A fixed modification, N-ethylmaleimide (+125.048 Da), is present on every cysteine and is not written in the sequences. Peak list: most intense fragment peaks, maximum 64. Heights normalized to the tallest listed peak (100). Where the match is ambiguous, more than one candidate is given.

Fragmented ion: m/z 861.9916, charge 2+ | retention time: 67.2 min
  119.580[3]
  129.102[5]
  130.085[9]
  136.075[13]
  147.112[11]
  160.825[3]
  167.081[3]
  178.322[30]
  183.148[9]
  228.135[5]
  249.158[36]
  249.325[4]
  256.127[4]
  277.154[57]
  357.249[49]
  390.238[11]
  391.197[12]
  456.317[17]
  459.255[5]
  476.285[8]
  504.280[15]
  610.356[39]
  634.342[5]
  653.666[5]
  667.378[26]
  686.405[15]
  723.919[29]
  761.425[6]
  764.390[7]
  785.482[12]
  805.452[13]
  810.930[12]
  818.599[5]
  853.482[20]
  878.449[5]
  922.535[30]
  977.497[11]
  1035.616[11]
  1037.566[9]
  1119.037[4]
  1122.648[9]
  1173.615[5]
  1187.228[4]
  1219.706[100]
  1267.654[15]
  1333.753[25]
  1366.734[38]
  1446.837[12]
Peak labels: 147.11 y1, 357.25 y3, 456.32 y4, 686.41 y6, 785.48 y7, 922.54 y8, 1035.62 y9, 1122.65 y10, 1219.71 y11, 610.36 y11^2+, 1333.75 y12, 667.38 y12^2+, 1446.84 y13, 723.92 y13^2+, 805.45 y14^2+, 277.15 b2, 390.24 b3, 504.28 b4, 1037.57 b9, 1267.65 b11, 634.34 b11^2+, 1366.73 b12, 129.10 y1-H2O, 130.09 y1-NH3, 249.16 a2, 476.29 a4, 853.48 parent-NH3^2+, 228.14 internal LN, 391.20 internal YLN, 136.08 Y immonium
Likeliest peptide: LYLNPSLHVTEVPIK
Probability correct: 0.99
Chemical formula: C81H131N19O22
Calculated monoisotopic mass: 1721.9716 Da
Error: -1.7 ppm
Intensity explained: 84%
Bonds covered: 12 of 14
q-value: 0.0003

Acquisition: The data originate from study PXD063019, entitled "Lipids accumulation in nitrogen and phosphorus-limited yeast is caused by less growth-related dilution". Species in the dataset: Yarrowia lipolytica and Rhodotorula toruloides. The sample: strain: IFO0880; material: cells; method: label-free data-dependent acquisition, Orbitrap Fusion Lumos. The digest was prepared with trypsin. The fragmentation method was HCD.